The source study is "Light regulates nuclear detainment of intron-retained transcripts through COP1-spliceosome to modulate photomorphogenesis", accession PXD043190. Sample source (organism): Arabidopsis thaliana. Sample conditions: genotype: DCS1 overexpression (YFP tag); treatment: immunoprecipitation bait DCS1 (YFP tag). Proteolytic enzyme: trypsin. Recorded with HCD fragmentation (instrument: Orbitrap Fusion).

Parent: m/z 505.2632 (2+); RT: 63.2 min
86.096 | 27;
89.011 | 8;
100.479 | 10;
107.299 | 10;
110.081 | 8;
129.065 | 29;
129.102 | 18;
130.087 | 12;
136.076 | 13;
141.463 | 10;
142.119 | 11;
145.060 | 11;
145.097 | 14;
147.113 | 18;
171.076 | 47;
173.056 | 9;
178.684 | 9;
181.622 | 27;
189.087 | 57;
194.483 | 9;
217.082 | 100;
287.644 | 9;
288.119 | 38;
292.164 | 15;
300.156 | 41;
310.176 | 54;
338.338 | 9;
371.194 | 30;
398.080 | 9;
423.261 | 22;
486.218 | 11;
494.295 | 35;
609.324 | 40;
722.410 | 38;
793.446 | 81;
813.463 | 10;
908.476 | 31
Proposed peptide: TDALDALYK
Certainty: 0.99
Precursor error: -0.9 ppm
Intensity explained: 72%
Backbone bonds with an ion: 8 of 8
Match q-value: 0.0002
Order not fixed by the main ion series: none
Ion assignments:
147.113,y1
310.176,y2
423.261,y3
494.295,y4
609.324,y5
722.410,y6
793.446,y7
908.476,y8
217.082,b2
288.119,b3
129.102,y1-H2O
130.087,y1-NH3
292.164,y2-H2O
189.087,a2
300.156,int. DAL
371.194,int. ALDA
86.096,immonium L/I
136.076,immonium Y